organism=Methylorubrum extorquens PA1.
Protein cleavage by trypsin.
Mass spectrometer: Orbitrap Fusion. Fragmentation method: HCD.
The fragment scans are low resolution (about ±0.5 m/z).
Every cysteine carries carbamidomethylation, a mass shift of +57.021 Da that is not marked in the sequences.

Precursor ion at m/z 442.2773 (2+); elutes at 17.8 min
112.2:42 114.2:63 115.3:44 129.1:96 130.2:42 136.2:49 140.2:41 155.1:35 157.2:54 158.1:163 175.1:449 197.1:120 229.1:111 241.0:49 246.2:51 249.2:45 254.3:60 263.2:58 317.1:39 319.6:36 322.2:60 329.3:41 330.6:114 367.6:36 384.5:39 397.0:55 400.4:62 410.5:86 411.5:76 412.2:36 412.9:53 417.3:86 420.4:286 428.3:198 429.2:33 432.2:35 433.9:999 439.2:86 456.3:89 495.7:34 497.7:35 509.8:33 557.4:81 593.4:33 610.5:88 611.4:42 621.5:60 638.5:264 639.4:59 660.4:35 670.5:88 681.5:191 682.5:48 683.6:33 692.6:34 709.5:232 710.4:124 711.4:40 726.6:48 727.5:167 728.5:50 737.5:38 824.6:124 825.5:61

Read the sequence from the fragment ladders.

Precursor m/z 442.2773 at 2+ works out to 882.540 Da neutral mass.

y-ion series, C-terminus onward, starting at 19.018 (water plus a proton):
y1 175.1: +156.1 = R
y2 246.2: +71.1 = A
y4 456.3: +210.1 = possibly L/I + P
y5 557.4: +101.1 = T
y6 670.5: +113.1 = L/I
y7 727.5: +57.0 = G
Final y -> MH+: 156.0 = R

b series (read from the N-terminus; start 1.007, a proton):
b(n) 428.3: +427.3 = a gap of unknown composition
b(n) 638.5: +210.2 = possibly L/I + P
b(n) 709.5: +71.0 = A
Remaining mass between the last b ion and MH+ - H2O: 156.0 = R

That gives RGLT<210.2>AR; these steps do not settle the rest. L stands for leucine or isoleucine, which have the same mass.

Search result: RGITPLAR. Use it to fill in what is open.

PL accounts for the 210.2 gap (calc. 210.137).
Its calculated mass is 882.540 Da, and the precursor gives 882.540.

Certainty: confident, 99%
Ions assigned:
a1	129.1
y1-H2O	157.2
y1-NH3	158.1
y1	175.1
b2-NH3	197.1
y2-NH3	229.1
y2	246.2
a4	400.4
b4	428.3
b4 isotope	429.2
y4-NH3	439.2
y4	456.3
y5	557.4
a6	610.5
b6-NH3	621.5
b6	638.5
b6 isotope	639.4
y6	670.5
a7	681.5
b7-NH3	692.6
b7	709.5
y7	727.5
y7 isotope	728.5